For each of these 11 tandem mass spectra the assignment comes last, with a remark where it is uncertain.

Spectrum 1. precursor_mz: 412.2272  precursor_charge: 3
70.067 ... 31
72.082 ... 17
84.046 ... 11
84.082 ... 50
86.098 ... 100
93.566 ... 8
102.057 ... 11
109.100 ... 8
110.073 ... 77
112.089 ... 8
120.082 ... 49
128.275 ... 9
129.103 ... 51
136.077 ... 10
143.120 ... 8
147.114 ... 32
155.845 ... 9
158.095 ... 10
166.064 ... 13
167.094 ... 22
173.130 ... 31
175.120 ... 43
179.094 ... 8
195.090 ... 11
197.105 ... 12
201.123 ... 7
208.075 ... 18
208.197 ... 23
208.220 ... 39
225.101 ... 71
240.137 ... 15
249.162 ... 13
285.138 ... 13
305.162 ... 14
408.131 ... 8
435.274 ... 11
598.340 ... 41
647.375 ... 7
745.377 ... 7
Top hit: not identified
Neutral mass: 1233.660 Da

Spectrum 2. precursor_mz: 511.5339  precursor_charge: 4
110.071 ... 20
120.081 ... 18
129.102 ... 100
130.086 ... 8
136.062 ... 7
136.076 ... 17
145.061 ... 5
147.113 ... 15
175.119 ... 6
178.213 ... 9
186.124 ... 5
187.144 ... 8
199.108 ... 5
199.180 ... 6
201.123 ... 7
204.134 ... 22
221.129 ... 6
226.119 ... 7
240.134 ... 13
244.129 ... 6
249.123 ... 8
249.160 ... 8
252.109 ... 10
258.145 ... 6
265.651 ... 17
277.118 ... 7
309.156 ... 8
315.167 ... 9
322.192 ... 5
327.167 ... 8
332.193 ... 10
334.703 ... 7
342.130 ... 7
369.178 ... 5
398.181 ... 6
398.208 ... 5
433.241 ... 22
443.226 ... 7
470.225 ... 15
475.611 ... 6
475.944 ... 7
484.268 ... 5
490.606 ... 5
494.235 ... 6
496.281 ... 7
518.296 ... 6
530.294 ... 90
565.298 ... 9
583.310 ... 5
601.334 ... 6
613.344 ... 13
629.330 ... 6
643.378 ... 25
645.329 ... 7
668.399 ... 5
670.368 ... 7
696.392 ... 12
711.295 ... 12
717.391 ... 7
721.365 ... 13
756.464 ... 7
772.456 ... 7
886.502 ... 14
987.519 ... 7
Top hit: [+42.0106]-EKEFLKPEDKILPTQGK as its M+1 isotope [95%]
Molecular formula: C93H152N22O29
Explained intensity: 57%
Neutral mass: 2042.106 Da (M+1 peak)
Peak annotations:
120.08  Imm-F
129.10  y1-H2O+
130.09  y1-NH3+
147.11  y1+
186.12  y2-H2O+
204.13  y2+
265.65  y5++
309.16  internal PTQ-H2O
315.17  y3-NH3+
322.19  y6++
327.17  internal PTQ
332.19  y3+
342.13  internal PED
433.24  y4+
470.23  internal KPED
518.30  internal KEFL
530.29  y5+
583.31  internal PEDKI
613.34  y11++
643.38  y6+
696.39  internal PEDKIL
756.46  y7+

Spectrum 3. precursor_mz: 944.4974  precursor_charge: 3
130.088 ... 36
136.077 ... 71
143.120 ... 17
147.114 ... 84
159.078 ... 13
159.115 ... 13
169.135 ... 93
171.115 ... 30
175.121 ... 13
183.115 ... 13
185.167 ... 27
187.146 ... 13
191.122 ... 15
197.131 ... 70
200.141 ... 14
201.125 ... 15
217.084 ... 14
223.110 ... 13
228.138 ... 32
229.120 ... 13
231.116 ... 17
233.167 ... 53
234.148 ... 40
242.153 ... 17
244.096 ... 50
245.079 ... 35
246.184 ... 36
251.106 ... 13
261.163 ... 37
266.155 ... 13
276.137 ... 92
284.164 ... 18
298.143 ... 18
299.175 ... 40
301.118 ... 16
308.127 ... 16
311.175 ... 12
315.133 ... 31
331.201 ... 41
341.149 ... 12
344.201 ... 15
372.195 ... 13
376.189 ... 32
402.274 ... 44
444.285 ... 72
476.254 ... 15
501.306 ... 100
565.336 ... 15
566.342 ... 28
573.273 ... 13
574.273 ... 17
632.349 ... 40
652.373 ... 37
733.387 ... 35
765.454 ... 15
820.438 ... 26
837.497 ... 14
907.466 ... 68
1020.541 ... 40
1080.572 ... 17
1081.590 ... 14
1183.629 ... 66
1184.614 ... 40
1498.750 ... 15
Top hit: unidentified
Neutral mass: 2830.470 Da

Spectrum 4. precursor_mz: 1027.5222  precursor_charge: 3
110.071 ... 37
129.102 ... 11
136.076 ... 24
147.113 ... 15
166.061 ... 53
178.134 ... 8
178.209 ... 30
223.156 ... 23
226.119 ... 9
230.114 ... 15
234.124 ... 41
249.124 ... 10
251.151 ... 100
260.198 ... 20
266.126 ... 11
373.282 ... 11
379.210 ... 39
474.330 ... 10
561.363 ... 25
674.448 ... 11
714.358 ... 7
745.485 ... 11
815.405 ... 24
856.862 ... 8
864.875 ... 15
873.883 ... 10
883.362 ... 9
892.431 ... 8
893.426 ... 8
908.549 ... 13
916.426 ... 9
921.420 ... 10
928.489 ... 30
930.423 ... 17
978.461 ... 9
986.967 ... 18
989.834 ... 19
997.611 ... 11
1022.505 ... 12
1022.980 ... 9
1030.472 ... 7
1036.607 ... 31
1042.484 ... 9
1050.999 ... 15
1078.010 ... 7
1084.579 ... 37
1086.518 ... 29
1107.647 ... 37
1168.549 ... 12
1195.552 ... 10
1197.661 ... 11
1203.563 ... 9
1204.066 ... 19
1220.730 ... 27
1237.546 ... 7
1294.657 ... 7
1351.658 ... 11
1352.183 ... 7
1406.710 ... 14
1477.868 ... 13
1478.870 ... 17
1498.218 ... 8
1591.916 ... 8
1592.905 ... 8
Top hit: not identified
Neutral mass: 3079.545 Da

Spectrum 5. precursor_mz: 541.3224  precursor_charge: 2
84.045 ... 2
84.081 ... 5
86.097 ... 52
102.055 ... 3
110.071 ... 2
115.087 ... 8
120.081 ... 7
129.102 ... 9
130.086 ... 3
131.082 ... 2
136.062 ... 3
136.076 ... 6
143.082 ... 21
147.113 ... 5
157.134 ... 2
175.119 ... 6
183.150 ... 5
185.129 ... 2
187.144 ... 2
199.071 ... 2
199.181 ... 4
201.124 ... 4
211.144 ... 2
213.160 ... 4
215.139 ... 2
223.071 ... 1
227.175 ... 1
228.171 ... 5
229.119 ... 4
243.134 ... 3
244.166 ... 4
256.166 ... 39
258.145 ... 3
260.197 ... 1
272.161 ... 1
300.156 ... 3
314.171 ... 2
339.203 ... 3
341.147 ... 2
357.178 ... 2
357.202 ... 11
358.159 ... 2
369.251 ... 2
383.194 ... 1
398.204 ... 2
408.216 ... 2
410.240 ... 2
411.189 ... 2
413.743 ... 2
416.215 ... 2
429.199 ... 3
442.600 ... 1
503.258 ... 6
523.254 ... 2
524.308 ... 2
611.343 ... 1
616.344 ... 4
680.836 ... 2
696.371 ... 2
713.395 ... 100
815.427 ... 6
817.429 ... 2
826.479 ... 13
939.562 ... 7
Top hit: [+42.0106]-VIIPIQAER as its M+1 isotope [90%]
Molecular formula: C49H85N13O14
Explained intensity: 53%
Neutral mass: 1080.630 Da (M+1 peak)
Peak annotations:
84.05  Imm-E-H2O
86.10  Imm-L/I
102.06  Imm-E
175.12  y1+
183.15  internal IP-CO
211.14  internal IP
227.18  a2+
339.20  internal PIQ
357.20  y6++
410.24  internal PIQA
413.74  y7++
503.26  y4+
616.34  y5+
696.37  y6-NH3+
713.40  y6+
826.48  y7+
939.56  y8+

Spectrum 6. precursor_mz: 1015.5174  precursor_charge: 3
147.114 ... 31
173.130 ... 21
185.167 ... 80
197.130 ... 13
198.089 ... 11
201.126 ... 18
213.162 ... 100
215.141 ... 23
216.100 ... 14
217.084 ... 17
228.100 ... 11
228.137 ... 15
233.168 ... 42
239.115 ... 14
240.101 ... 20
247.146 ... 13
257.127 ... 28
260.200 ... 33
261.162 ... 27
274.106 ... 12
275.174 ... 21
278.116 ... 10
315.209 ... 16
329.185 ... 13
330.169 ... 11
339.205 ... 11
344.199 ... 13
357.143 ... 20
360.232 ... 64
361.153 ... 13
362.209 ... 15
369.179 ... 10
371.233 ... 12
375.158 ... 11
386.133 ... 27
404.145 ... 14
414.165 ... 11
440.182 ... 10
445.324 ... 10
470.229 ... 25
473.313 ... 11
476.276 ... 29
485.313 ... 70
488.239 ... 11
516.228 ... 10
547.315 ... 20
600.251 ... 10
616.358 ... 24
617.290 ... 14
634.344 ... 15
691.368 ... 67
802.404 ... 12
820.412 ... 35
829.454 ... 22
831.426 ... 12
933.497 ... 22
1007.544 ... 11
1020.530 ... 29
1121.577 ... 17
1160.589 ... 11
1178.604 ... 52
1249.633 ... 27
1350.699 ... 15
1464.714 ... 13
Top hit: LVFLTDGTITVQQYNTAGTSLEGSASEIK as its M+1 isotope [45%]; alternatively LVFLTDGTITVQ[+0.9840]QYNTAGTSLEGSASEIK [25%]; alternatively LVFLTDGTITVQQ[+0.9840]YNTAGTSLEGSASEIK [15%]; alternatively LVFLTDGTITVQQYN[+0.9840]TAGTSLEGSASEIK [5%]
Neutral mass: 3043.530 Da (M+1 peak)
Peak annotations for the leading candidate:
147.11  y1+
173.13  internal TV-CO
185.17  a2+
197.13  internal LT-H2O
198.09  internal NT-H2O
201.13  internal TV
213.16  b2+
215.14  internal LT
216.10  internal NT
217.08  internal TD
228.14  internal VQ
233.17  internal FL-CO
247.15  internal VF
257.13  internal QQ
260.20  y2+
261.16  internal FL
274.11  internal TDG
278.12  internal YN
329.19  internal TVQ
330.17  internal LTD
344.20  internal FLT-H2O
360.23  b3+
362.21  internal FLT
371.23  y3-H2O+
375.16  internal TDGT
445.32  a4+
473.31  b4+
476.28  y4+
547.32  y5+
634.34  y6+
691.37  y7+
802.40  y8-H2O+
820.41  y8+
829.45  b8-H2O+
933.50  y9+
1020.53  y10+
1121.58  y11+
1160.59  y12-H2O+
1178.60  y12+
1249.63  y13+
1350.70  y14+

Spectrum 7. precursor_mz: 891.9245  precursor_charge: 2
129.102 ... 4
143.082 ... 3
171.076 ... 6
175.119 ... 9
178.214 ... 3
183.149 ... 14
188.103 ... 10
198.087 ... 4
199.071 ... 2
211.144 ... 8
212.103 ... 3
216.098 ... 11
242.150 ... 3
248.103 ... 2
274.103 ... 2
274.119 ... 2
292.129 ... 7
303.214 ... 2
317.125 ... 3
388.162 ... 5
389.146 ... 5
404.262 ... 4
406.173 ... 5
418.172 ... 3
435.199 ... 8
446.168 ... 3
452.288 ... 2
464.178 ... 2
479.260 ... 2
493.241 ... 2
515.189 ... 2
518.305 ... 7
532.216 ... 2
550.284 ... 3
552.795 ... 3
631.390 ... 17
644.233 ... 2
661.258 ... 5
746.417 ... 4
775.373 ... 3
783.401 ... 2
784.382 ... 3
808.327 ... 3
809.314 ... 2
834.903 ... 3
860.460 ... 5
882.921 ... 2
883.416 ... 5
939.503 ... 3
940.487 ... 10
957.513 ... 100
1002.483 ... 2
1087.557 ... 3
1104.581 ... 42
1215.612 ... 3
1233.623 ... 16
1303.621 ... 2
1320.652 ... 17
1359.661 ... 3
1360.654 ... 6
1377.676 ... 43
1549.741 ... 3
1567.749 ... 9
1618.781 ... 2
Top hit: none found
Neutral mass: 1781.834 Da

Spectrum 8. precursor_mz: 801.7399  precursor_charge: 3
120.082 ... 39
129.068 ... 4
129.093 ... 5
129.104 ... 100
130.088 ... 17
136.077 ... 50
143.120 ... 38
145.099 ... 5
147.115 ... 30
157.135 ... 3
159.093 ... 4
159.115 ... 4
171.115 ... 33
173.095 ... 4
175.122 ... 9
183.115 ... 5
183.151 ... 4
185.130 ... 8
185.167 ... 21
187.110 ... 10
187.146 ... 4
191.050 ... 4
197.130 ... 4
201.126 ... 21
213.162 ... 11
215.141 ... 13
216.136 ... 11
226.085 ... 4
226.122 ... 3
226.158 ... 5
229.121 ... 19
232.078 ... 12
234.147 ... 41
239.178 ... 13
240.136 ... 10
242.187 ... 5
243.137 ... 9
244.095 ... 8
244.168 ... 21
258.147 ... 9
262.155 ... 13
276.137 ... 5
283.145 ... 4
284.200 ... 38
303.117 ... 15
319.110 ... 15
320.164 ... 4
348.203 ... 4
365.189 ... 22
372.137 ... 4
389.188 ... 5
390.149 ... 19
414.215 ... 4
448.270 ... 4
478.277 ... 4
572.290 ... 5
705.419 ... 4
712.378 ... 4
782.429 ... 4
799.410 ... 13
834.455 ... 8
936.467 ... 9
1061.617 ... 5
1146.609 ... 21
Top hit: not identified
Neutral mass: 2402.198 Da

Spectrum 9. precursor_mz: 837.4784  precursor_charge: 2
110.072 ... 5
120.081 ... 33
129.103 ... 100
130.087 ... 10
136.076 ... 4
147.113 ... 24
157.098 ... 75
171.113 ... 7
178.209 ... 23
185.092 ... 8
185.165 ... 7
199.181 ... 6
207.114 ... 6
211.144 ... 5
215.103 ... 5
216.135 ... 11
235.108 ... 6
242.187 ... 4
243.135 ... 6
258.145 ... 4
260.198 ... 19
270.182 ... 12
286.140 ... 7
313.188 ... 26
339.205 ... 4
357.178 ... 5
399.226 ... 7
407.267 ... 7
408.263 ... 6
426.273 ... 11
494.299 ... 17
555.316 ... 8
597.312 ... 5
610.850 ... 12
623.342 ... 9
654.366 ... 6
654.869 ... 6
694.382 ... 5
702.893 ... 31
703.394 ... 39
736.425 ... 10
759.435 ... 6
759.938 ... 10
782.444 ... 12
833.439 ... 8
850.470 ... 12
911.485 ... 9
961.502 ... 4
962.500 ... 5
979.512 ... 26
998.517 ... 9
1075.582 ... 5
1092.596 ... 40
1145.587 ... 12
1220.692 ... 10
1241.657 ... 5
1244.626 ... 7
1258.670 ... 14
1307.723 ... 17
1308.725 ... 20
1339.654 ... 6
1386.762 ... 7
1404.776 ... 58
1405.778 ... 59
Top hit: [+42.0106]-ILPSKLENLESFLK as its M+1 isotope [99%]
Molecular formula: C78H129N17O23
Explained intensity: 69%
Neutral mass: 1672.942 Da (M+1 peak)
Peak annotations:
120.08  Imm-F
129.10  y1-H2O+
130.09  y1-NH3+
147.11  y1+
242.19  y2-H2O+
260.20  y2+
313.19  internal PSK
357.18  internal LEN
407.27  y3+
426.27  internal LPSK
494.30  y4+
555.32  internal PSKLE
610.85  y10++
623.34  y5+
654.37  y11++
654.87  y11++ M+1
694.38  y12-NH3++
702.89  y12++
703.39  y12++ M+1
736.43  y6+
759.44  y13++
759.94  y13++ M+1
833.44  y7-NH3+
850.47  y7+
961.50  y8-H2O+
962.50  y8-H2O+ M+1
979.51  y8+
1092.60  y9+
1220.69  y10+
1307.72  y11+
1308.73  y11+ M+1
1386.76  y12-H2O+
1404.78  y12+
1405.78  y12+ M+1

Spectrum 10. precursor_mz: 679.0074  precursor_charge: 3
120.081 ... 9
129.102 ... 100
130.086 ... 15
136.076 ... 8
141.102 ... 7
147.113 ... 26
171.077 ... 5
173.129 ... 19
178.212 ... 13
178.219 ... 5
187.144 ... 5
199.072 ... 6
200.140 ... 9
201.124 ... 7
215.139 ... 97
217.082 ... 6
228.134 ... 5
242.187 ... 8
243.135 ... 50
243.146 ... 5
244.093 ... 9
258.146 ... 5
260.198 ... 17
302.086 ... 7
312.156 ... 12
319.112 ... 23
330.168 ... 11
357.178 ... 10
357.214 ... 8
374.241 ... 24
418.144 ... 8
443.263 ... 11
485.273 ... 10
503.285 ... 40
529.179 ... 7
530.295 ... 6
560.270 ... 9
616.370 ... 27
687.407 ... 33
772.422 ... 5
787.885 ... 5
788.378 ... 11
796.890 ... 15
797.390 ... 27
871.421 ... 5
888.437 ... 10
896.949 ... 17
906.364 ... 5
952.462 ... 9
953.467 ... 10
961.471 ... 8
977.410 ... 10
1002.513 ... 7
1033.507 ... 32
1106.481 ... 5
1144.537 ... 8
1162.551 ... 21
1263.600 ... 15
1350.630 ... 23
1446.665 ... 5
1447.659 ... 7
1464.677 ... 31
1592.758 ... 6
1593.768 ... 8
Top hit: no confident match
Neutral mass: 2034.000 Da

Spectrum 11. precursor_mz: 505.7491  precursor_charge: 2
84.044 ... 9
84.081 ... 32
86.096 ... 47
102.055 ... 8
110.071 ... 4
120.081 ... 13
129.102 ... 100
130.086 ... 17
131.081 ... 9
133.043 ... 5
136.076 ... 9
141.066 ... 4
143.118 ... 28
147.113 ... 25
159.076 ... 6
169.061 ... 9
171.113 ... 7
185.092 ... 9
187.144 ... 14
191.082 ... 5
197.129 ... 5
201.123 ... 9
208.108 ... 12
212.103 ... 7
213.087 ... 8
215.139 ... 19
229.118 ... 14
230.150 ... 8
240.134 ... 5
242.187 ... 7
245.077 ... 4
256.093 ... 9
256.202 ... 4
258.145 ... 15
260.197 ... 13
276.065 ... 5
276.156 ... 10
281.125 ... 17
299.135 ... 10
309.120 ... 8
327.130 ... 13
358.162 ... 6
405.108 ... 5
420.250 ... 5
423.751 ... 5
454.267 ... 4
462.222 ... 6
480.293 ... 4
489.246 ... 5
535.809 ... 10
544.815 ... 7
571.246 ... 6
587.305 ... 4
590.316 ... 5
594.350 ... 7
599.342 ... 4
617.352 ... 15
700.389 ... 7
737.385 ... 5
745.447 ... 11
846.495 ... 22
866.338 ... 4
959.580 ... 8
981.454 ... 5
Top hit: unidentified
Neutral mass: 1009.484 Da

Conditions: The sample comes from Borreliella burgdorferi.